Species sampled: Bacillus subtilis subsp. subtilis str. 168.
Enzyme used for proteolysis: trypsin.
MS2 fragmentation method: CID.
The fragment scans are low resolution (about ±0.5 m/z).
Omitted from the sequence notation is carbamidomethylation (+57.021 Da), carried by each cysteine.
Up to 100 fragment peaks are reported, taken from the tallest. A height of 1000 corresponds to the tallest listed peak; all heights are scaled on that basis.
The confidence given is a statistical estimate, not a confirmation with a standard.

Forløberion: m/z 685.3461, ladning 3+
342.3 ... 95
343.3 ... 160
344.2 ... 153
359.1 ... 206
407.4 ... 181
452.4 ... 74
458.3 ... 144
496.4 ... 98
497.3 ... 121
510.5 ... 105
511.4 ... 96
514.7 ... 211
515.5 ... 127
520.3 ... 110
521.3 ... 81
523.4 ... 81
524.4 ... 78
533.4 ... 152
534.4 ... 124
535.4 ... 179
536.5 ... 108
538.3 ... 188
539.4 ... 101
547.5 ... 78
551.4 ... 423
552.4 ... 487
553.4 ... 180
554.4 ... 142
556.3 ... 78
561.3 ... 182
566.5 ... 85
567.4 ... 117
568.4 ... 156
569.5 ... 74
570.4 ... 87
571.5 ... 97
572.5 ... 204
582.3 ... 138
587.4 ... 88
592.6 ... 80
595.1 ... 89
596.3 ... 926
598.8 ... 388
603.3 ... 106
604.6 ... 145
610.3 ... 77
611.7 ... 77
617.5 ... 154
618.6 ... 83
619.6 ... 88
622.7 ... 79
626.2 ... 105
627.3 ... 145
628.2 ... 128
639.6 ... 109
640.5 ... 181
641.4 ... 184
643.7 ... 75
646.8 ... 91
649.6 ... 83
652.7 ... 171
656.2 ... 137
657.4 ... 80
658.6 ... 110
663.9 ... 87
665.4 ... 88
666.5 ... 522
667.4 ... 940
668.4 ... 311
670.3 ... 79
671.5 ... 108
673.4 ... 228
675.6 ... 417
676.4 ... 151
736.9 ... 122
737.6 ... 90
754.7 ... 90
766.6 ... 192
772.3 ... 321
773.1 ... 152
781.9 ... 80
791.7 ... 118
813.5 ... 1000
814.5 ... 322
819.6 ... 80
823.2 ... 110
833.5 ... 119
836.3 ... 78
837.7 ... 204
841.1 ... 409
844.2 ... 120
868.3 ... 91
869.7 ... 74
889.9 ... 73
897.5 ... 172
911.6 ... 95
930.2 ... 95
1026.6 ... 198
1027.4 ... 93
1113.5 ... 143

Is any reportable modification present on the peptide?
Modifications to report: none.

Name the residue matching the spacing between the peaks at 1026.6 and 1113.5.
Gap of 86.9 observed, consistent with residue mass 87.0 for serine (S).

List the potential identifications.
1. MELHAITDDSKPVEELAR: almost certain, 99%

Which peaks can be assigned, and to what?
| m/z | ion |
|---|---|
| 572.5 | y10^2 |
| 582.3 | b5 |
| 598.8 | y16^3 |
| 617.5 | y5 |
| 618.6 | y5 13C |
| 670.3 | b12^2 |
| 736.9 | y13^2 |
| 772.3 | y14^2 |
| 813.5 | y7 |
| 814.5 | y7 13C |
| 841.1 | y15^2 |
| 897.5 | y16^2 |
| 911.6 | b8 |
| 1026.6 | b9 |
| 1027.4 | b9 13C |
| 1113.5 | b10 |

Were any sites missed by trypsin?
The peptide contains none.